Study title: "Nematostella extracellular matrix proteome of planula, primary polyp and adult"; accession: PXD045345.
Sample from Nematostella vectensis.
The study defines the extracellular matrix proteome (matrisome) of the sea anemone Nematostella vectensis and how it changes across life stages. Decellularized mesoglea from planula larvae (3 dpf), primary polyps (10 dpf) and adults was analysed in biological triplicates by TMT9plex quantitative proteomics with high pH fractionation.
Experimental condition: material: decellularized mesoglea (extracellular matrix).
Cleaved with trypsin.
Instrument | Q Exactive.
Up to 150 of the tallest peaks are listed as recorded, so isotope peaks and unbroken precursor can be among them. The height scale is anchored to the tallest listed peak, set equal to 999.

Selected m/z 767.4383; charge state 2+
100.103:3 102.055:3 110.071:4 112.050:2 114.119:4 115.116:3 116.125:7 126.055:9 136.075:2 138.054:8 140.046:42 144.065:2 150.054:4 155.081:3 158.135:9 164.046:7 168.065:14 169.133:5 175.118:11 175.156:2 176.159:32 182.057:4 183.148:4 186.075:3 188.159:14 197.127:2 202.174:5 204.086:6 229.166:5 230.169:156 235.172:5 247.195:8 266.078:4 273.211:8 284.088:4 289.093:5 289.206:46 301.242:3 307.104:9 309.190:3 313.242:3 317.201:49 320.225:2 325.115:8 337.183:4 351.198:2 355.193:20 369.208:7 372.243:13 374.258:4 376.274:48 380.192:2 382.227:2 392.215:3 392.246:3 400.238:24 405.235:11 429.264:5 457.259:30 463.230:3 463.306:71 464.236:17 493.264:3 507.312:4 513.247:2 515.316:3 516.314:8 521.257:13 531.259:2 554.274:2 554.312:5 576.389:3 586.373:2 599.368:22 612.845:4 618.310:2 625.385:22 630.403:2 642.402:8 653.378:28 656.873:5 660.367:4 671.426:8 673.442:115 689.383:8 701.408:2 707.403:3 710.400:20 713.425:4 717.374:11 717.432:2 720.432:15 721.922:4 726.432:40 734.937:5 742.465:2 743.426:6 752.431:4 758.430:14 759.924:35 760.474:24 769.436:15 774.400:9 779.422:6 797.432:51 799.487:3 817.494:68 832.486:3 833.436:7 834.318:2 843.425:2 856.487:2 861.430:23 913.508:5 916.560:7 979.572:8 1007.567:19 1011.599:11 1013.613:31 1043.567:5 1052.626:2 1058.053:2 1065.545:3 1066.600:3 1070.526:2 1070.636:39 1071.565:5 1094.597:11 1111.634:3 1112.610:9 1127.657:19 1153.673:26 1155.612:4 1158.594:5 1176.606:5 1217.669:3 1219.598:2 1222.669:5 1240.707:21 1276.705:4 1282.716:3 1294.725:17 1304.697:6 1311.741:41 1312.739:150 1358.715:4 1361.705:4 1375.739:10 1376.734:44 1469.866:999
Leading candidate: (tmt)-SM(ox)GPVGSPISK(tmt)
Match probability: 99%
Error: -1.1 ppm
Cleavages seen: 10 of 10
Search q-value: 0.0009
Observed mass: 1532.862 Da
Cleavage: one end was not made by the enzyme
Stretches of unproven order: none
Fragment annotation: 230.169 (whole tag) | 289.206 (a1) | 317.201 (b1) | 376.274 (y1) | 400.238 (b2-CH4SO) | 457.259 (b3-CH4SO) | 463.306 (y2) | 464.236 (b2) | 493.264 (a3) | 507.312 (y8²⁺) | 521.257 (b3) | 554.312 (b4-CH4SO) | 576.389 (y3) | 618.310 (b4) | 653.378 (b5-CH4SO) | 673.442 (y4) | 689.383 (a5) | 710.400 (b6-CH4SO) | 717.374 (b5) | 742.465 (y5-H2O) | 758.430 (p-H2O²⁺) | 760.474 (y5) | 774.400 (b6) | 797.432 (b7-CH4SO) | 799.487 (y6-H2O) | 817.494 (y6) | 833.436 (a7) | 843.425 (b7-H2O) | 861.430 (b7) | 916.560 (y7) | 1007.567 (b9-CH4SO) | 1013.613 (y8) | 1043.567 (a9) | 1052.626 (y9-H2O) | 1070.636 (y9) | 1071.565 (b9) | 1094.597 (b10-CH4SO) | 1153.673 (y10-CH4SO) | 1158.594 (b10) | 1217.669 (y10)